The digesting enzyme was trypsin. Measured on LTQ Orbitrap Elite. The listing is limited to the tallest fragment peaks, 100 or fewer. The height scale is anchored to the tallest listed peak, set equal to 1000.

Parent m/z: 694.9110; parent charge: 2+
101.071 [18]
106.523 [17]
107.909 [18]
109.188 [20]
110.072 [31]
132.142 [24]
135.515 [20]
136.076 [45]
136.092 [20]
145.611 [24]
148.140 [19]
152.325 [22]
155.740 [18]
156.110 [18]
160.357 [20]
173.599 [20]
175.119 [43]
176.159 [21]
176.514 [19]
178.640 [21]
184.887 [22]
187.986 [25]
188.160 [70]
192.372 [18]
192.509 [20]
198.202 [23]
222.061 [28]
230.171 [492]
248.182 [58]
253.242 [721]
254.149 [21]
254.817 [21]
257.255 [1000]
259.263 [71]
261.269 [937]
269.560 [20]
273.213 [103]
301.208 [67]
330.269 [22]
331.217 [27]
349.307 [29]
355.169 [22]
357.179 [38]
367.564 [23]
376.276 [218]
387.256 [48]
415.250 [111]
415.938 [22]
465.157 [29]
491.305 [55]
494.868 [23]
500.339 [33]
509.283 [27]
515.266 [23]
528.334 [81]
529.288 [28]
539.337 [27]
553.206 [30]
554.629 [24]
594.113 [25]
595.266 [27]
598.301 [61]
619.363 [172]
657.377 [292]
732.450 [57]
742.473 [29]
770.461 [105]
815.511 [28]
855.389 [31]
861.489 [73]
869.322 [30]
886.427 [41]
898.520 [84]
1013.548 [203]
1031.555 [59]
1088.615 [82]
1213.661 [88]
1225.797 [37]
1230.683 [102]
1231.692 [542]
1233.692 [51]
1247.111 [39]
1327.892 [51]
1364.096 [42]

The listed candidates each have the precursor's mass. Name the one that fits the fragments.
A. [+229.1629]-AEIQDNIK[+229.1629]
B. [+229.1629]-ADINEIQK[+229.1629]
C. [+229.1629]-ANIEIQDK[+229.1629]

Chosen: C ([+229.1629]-ANIEIQDK[+229.1629]).

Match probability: 0.99
Assigned peaks: 230.171 cleaved tag | 657.377 b4 | 376.276 y1 | 1013.548 b7 | 619.363 y3 | 415.250 b2 | 770.461 b5 | 273.213 a1 | 898.520 b6 | 1088.615 y7 | 528.334 b3 | 861.489 y5 | 301.208 b1 | 732.450 y4 | 491.305 y2 | 387.256 a2 | 357.179 internal NIE | 500.339 a3 | 101.071 imm Q